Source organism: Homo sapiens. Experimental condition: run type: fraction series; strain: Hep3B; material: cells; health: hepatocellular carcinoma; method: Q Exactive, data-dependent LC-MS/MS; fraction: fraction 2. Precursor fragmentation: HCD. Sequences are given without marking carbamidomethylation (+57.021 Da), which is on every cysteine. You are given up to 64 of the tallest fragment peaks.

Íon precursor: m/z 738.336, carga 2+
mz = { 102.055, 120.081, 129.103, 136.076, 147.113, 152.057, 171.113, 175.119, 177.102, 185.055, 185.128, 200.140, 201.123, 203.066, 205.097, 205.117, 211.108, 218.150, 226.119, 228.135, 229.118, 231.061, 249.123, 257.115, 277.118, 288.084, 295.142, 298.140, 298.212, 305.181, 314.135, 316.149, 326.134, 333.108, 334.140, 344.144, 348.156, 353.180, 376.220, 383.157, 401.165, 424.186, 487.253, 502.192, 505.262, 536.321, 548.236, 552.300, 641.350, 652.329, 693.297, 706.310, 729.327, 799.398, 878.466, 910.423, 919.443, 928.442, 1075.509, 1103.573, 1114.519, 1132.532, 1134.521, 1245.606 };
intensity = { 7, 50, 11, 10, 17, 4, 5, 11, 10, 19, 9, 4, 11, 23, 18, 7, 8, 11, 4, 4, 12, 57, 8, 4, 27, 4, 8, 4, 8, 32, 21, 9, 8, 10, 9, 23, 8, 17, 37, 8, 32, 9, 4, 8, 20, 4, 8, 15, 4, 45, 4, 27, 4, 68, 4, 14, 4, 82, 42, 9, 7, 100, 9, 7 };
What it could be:
- DDLGFEFFEASAK (confidence 99%)
Modifications: none
Chemical formula: C68H94N14O23
Protein match: Ras-related protein Rab-3D (RAB3D, O95716)
Precursor neutral mass: 1474.657 Da
Order not shown by the fragments: none
Assignments:
y1: 147.113
y2: 218.150
y3: 305.181
y4: 376.220
y5: 505.262
y6: 652.329
y7: 799.398
y8: 928.442
y9: 1075.509
y10: 1132.532
y11: 1245.606
b2: 231.061
b3: 344.144
b4: 401.165
b5: 548.236
y1-H2O: 129.103
y2-H2O: 200.140
y2-NH3: 201.123
y5-H2O: 487.253
y8-H2O: 910.423
y10-H2O: 1114.519
b3-H2O: 326.134
b4-H2O: 383.157
a2: 203.066
a3: 316.149
prec-H2O++: 729.327
internal-LG: 171.113
internal-GF-CO: 177.102
internal-GF: 205.097
internal-DL: 229.118
internal-FE-CO: 249.123
internal-FE: 277.118
internal-FF: 295.142
internal-GFE: 334.140
internal-FEA: 348.156
internal-FEF: 424.186
imm(E): 102.055
imm(F): 120.081